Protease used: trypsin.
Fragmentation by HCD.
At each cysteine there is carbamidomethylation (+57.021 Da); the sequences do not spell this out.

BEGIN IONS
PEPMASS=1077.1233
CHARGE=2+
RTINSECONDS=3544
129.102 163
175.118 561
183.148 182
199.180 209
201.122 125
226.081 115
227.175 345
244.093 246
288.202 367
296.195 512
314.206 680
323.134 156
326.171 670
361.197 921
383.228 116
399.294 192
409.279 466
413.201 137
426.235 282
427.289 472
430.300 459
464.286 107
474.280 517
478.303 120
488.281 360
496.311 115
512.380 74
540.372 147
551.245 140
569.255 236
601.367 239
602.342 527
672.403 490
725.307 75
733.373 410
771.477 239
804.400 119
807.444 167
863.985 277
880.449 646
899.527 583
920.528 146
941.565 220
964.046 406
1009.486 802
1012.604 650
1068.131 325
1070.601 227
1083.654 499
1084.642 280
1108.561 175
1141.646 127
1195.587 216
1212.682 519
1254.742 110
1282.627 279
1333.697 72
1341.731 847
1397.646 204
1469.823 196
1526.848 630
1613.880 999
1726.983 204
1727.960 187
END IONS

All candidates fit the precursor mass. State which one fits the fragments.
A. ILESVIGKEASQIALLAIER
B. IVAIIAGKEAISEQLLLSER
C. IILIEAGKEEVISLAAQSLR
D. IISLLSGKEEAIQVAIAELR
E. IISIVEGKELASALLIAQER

D, that is, IISLLSGKEEAIQVAIAELR.

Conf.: near certain
Explained peaks:
- y1, 175.118
- a2, 199.180
- internal IS, 201.122
- b2, 227.175
- y2, 288.202
- b3-H2O, 296.195
- b3, 314.206
- a4, 399.294
- b4-H2O, 409.279
- b4, 427.289
- y4, 488.281
- a5, 512.380
- b5, 540.372
- y5, 601.367
- y6, 672.403
- y7, 771.477
- y15(2+), 807.444
- y16(2+), 863.985
- y8, 899.527
- y17(2+), 920.528
- b9, 941.565
- y18(2+), 964.046
- y9, 1012.604
- parent-H2O(2+), 1068.131
- b10, 1070.601
- y10, 1083.654
- b11, 1141.646
- y11, 1212.682
- y12, 1341.731
- y13, 1469.823
- y14, 1526.848
- y15, 1613.880